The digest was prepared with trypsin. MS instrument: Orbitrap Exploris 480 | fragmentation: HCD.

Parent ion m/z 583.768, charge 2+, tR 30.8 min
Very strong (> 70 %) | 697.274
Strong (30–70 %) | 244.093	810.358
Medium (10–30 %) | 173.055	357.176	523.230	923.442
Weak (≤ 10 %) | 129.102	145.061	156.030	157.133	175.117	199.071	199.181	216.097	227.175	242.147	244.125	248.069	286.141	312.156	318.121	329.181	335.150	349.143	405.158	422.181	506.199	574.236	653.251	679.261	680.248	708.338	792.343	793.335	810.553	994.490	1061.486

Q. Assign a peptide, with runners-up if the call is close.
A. DGALIC[+71.0371]TSC[+57.0215]R (confidence 90%)

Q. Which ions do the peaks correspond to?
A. {"a2": 145.061, "b2": 173.055, "y1": 175.117, "internal LI-28": 199.181, "a3": 216.097, "internal LI": 227.175, "b3": 244.093, "internal SC[+57.0215]": 248.069, "y2-17": 318.121, "a4": 329.181, "y2": 335.150, "y5(2+)": 349.143, "b4": 357.176, "y3-17": 405.158, "y3": 422.181, "y4-17": 506.199, "y4": 523.230, "y5-18": 679.261, "y5-17": 680.248, "y5": 697.274, "y6-18": 792.343, "y6-17": 793.335, "y6": 810.358, "y7": 923.442}

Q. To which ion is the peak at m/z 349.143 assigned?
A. That's y5(2+) at m/z 349.143, in other words the last 5 residues (CTSCR), charge 2+.

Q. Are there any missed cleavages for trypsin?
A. Count: 0.